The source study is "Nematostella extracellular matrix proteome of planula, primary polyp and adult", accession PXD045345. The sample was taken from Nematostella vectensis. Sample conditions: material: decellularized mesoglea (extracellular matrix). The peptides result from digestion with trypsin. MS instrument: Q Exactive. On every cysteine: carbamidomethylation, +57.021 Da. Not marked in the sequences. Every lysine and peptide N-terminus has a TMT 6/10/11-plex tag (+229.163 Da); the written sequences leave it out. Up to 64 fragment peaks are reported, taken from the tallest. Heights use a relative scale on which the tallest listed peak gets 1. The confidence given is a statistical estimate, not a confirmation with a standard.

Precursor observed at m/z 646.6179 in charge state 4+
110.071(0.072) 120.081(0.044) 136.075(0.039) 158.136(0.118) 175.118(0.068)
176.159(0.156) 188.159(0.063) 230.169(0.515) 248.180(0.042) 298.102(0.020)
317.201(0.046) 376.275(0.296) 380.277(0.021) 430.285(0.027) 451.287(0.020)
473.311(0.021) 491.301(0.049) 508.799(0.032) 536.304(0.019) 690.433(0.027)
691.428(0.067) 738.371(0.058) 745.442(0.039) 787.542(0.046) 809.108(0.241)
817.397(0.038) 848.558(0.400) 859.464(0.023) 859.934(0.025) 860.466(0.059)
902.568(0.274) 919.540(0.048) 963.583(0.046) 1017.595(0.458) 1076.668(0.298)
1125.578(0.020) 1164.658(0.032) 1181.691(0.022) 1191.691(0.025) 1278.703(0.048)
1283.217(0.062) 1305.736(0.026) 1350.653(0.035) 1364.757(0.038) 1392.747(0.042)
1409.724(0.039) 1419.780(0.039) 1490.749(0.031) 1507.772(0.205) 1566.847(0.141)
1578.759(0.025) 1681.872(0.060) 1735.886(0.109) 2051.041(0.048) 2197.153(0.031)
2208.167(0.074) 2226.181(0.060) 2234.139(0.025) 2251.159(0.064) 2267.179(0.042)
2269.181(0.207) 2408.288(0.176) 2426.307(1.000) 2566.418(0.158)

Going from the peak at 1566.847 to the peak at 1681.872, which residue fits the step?
The residue mass of aspartate (D) is 115.027, which matches the gap of 115.025.

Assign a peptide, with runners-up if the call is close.
SLKDDFNNDLDKDK
Confidence: very high
Other candidates: none

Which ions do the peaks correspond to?
imm. F 120.081; whole tag 230.169; b1 317.201; y1 376.275; b2 430.285; y2 491.301; b3 787.542; y3 848.558; b11-NH3++ 859.934; b4 902.568; y4 963.583; b5 1017.595; y5 1076.668; b6 1164.658; y6 1191.691; b7 1278.703; y7 1305.736; a8 1364.757; b8 1392.747; y8 1419.780; b9-NH3 1490.749; b9 1507.772; y9 1566.847; y10 1681.872; b11 1735.886; b13 2208.167

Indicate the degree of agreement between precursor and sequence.
The calculated m/z is 646.6164, so the error is +2.4 ppm.